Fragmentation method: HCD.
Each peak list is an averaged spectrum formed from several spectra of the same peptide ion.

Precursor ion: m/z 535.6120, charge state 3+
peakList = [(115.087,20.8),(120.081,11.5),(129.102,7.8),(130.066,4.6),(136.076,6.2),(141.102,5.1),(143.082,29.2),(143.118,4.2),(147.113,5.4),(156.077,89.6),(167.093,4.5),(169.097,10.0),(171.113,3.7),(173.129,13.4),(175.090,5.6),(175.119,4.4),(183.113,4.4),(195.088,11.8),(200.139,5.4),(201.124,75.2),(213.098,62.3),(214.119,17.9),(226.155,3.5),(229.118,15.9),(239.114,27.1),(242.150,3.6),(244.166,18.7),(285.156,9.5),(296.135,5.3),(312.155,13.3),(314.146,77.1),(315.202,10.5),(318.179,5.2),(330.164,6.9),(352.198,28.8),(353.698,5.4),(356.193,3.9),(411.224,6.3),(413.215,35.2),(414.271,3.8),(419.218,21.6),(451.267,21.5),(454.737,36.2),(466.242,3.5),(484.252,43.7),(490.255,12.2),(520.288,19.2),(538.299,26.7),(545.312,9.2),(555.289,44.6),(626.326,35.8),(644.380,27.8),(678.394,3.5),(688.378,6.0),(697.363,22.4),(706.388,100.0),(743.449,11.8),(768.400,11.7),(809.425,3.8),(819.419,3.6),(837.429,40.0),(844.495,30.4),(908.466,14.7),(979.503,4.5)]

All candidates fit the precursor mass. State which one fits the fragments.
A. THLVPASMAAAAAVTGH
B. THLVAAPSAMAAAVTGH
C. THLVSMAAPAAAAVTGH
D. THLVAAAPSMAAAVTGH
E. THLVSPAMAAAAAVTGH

Answer: E
Matching b and y ions: 20 for A, 12 for B, 16 for C, 12 for D and 22 for E.

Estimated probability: 99%
Identified fragments:
| m/z | ion |
|---|---|
| 115.087 | int AA-CO |
| 141.102 | int PA-CO |
| 143.082 | int AA |
| 143.118 | int AV-CO |
| 156.077 | y1 |
| 169.097 | int PA |
| 171.113 | int AV |
| 173.129 | int VT-CO |
| 183.113 | int VT-H2O |
| 195.088 | y2-H2O |
| 201.124 | int VT |
| 213.098 | y2 |
| 214.119 | int AAA |
| 239.114 | b2 |
| 242.150 | int AAV |
| 285.156 | int AAAA |
| 296.135 | y3-H2O |
| 314.146 | y3 |
| 318.179 | b6^2 |
| 352.198 | b3 |
| 353.698 | b7^2 |
| 413.215 | y4 |
| 419.218 | b8^2 |
| 451.267 | b4 |
| 454.737 | b9^2 |
| 466.242 | y5-H2O |
| 484.252 | y5 |
| 490.255 | b10^2 |
| 520.288 | b5-H2O |
| 538.299 | b5 |
| 555.289 | y6 |
| 626.326 | y7 |
| 678.394 | a7 |
| 688.378 | b7-H2O |
| 697.363 | y8 |
| 706.388 | b7 |
| 768.400 | y9 |
| 809.425 | a8 |
| 819.419 | b8-H2O |
| 837.429 | b8 |
| 908.466 | b9 |
| 979.503 | b10 |